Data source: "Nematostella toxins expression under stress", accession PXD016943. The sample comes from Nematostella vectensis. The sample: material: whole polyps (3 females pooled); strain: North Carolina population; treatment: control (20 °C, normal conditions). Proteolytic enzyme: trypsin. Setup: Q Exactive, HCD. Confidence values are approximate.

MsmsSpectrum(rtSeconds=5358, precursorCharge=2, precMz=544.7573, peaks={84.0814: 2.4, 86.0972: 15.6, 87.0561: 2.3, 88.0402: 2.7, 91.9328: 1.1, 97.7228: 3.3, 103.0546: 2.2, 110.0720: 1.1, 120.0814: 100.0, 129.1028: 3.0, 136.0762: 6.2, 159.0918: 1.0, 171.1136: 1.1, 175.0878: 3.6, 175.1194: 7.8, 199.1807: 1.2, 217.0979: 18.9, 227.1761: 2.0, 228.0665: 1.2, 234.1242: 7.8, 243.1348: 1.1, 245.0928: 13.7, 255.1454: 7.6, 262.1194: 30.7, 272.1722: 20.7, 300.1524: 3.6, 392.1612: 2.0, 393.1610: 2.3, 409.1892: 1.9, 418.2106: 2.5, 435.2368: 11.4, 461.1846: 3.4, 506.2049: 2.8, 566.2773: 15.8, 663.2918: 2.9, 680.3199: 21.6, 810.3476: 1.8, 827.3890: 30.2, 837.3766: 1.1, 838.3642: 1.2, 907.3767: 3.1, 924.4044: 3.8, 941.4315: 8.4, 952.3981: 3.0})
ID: FNFNMYPR
Estimated confidence: 99%
Formula: C51H69N13O12S | Error: +8.4 ppm | Share of listed intensity explained: 79% | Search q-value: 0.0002 | From protein: Metalloendopeptidase (NEMVEDRAFT_v1g104208, A7S4I5) | Measured neutral mass: 1087.500 Da | Order not shown by the fragments: none
Explained peaks:
87.0561 → N immonium
120.0814 → F immonium
136.0762 → Y immonium
175.1194 → y1
234.1242 → a2
245.0928 → b2-NH3
255.1454 → y2-NH3
262.1194 → b2
272.1722 → y2
392.1612 → b3-NH3
393.1610 → internal FNM
409.1892 → b3
418.2106 → y3-NH3
435.2368 → y3
506.2049 → b4-NH3
566.2773 → y4
663.2918 → y5-NH3
680.3199 → y5
827.3890 → y6
924.4044 → y7-NH3
941.4315 → y7